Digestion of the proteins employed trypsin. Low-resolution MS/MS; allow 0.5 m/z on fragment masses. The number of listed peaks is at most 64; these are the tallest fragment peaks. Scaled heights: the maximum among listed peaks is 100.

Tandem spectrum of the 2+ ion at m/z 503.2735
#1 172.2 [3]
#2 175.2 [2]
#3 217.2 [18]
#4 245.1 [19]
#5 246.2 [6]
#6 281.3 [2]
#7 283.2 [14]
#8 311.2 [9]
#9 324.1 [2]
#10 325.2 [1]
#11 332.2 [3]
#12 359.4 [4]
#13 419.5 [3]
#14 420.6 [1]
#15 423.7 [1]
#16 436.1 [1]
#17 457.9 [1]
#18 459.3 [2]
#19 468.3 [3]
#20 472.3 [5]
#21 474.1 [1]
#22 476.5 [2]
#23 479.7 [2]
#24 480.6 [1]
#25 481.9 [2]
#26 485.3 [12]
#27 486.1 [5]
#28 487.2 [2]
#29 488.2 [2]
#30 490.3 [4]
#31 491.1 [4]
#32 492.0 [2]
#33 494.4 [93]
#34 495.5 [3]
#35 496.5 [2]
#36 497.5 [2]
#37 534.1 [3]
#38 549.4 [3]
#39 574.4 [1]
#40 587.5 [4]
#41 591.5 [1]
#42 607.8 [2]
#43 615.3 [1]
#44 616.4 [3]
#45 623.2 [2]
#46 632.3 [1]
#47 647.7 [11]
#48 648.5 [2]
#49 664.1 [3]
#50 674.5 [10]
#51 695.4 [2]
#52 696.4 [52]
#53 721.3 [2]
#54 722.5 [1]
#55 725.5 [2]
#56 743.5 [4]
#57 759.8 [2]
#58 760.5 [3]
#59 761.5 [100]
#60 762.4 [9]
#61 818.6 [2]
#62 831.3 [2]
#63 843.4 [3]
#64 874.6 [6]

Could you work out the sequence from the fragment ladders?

The neutral mass calculated from the precursor m/z 503.2735 and charge 2+ is 1004.532 Da.

y ladder (C-terminus first), start = water + proton (19.018):
y ion 359.4: +340.4 = an open gap
y ion 472.3: +112.9 = L/I
y ion 587.5: +115.2 = D
y ion 674.5: +87.0 = S
y ion 761.5: +87.0 = S
y ion 874.6: +113.1 = L/I
Beyond the last y ion, up to the whole peptide (MH+): 130.9 = M

Beginning at a proton (1.007), read the b ions from the N-terminus:
b2 245.1: +244.1 = possibly D + E, or F + P, or L/I + M, or M(+15.99) + P (order not shown)
b3 332.2: +87.1 = S
b4 419.5: +87.3 = S
b ion 760.5: +341.0 = an open gap
Remaining mass between the last b ion and MH+ - H2O: 227.0 = possibly A + R, or K/Q + V, or L/I + N (order not shown)

Between the cleavages of b 760.5 and y 359.4, by the precursor mass: 113.4 = L/I

Combined: MLSSDLL(227.0 Da). These steps give only the mass of each gap. Each L may be isoleucine.

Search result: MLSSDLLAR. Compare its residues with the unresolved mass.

AR weighs 227.138, for the gap of 227.0.
The whole peptide comes to 1004.532 Da, against 1004.532 measured.

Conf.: 0.99
Marked peaks: 217.2: a2 | 245.1: b2 | 332.2: b3 | 359.4: y3 | 419.5: b4 | 472.3: y4 | 494.4: precursor-H2O++ | 587.5: y5 | 674.5: y6 | 760.5: b7 | 761.5: y7 | 762.4: y7 iso1 | 874.6: y8